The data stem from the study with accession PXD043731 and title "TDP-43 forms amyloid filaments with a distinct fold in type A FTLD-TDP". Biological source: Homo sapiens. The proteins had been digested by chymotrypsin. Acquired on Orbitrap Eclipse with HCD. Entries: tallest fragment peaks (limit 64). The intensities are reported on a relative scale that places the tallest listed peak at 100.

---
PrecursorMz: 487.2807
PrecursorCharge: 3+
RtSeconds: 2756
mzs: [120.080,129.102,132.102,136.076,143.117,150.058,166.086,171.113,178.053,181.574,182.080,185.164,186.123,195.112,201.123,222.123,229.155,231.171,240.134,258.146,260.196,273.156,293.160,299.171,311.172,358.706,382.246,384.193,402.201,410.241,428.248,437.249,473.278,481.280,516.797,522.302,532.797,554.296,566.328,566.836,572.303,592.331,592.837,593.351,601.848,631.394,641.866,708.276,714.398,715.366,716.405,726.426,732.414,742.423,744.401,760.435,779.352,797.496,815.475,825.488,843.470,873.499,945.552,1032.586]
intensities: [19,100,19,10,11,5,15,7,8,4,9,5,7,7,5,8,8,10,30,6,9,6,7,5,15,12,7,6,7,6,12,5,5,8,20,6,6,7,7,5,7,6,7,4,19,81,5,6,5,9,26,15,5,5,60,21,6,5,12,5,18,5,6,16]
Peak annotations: 120.080 -> immonium F, 132.102 -> y1, 143.117 -> int(AV-CO), 171.113 -> int(AV), 186.123 -> int(GK), 231.171 -> y2, 240.134 -> b2-H2O, 258.146 -> b2, 273.156 -> int(SGK), 311.172 -> b3-H2O, 402.201 -> int(SGKE), 410.241 -> b4-H2O, 428.248 -> b4, 473.278 -> y8^2, 481.280 -> prec-H2O^3, 516.797 -> y9^2, 532.797 -> b10-H2O^2, 554.296 -> b6-H2O, 566.328 -> y10^2, 572.303 -> b6, 592.837 -> y11-H2O^2, 601.848 -> y11^2, 631.394 -> y5, 742.423 -> y6-H2O, 760.435 -> y6, 945.552 -> y8, 1032.586 -> y9
Likeliest peptide: EKAVSGKEPRFVL, confident, 99%
Mods: none
Chemical formula: C66H110N18O19
Monoisotopic mass: 1458.8195 Da
Mass error: +0.6 ppm
Matched intensity: 46%
Bond coverage: 9 of 12
Protein's organism: Homo sapiens
Neutral mass: 1458.820 Da